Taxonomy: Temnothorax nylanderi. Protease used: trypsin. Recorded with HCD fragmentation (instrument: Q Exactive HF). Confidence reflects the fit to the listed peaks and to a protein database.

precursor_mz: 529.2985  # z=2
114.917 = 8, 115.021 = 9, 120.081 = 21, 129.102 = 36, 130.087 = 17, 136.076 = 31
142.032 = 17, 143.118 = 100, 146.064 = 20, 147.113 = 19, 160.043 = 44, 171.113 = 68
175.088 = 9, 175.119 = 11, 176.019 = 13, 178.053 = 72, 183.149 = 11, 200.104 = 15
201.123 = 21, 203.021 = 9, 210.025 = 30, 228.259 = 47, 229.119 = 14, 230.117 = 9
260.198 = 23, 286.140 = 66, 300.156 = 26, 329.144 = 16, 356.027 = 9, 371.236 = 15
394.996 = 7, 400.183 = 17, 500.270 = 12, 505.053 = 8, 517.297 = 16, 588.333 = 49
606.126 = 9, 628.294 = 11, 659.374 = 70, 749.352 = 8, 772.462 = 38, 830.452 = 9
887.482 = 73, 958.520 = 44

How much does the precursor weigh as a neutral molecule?
1056.582 Da, i.e. (m/z − 1.00728) × 2.

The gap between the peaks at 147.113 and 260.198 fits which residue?
The two peaks differ by 113.085; this matches leucine or isoleucine (L/I), residue mass 113.084.

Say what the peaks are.
ion	m/z
y1	147.113
y2	260.198
y4	517.297
y5	588.333
y6	659.374
y7	772.462
y8	887.482
y9	958.520
b2	171.113
b3	286.140
y1-H2O	129.102
y1-NH3	130.087
y3-H2O	371.236
y4-NH3	500.270
a2	143.118
internal AQ	200.104
internal DL-CO	201.123
internal DL	229.119
internal ADL	300.156
internal AQE	329.144
internal AAQE	400.183

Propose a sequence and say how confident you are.
* VADLAAQELK, probability 0.99

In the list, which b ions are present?
b2 and b3.